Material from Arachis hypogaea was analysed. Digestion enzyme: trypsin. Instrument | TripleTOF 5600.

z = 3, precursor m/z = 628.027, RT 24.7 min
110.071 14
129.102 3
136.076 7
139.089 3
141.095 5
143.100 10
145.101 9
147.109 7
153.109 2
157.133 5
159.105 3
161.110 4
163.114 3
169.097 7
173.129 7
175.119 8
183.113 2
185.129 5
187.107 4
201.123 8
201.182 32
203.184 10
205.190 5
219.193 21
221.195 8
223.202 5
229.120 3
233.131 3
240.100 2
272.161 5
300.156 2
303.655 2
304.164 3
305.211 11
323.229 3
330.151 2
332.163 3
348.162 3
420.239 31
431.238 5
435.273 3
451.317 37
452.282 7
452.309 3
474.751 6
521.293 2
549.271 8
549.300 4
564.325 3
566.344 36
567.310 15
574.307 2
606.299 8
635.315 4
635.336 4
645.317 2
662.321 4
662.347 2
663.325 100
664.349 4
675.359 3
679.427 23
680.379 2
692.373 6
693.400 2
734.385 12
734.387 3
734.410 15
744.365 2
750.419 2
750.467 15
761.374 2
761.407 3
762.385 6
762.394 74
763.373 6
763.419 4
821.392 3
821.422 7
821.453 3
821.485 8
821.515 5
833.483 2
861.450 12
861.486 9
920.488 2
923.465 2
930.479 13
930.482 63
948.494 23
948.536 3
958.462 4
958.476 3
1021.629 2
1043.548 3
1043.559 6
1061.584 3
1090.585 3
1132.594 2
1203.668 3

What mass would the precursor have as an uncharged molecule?
Taking the proton mass 1.00728 off the m/z and then multiplying by 3 gives 1881.059 Da.

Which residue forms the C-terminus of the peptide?
K, lysine.

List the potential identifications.
(itraq8)-DEGGVVSLAALDK(itraq8), 99%

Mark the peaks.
{"451.317": "y1", "566.344": "y2", "679.427": "y3", "750.467": "y4", "821.515": "y5", "1021.629": "y7", "420.239": "b1", "606.299": "b3", "663.325": "b4", "762.394": "b5", "861.450": "b6", "948.494": "b7", "1061.584": "b8", "1203.668": "b10", "645.317": "b4-H2O", "930.482": "b7-H2O", "1043.559": "b8-H2O", "521.293": "a2", "157.133": "int. LA-CO", "169.097": "int. VS-H2O", "173.129": "int. SL-CO", "183.113": "int. SL-H2O", "185.129": "int. LA", "187.107": "int. VS", "201.123": "int. SL", "229.120": "int. LD", "272.161": "int. SLA", "300.156": "int. ALD", "305.211": "tag ion"}

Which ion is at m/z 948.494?
Ion: b7. m/z: 948.494. Corresponds to the first 7 residues (DEGGVVS), charge 1+.

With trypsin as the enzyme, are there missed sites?
No missed sites.

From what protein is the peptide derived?
Allene oxide synthase (Ahy_A03g016596, A0A445E3T0), residues 323 to 335 (shared; other genes: 1).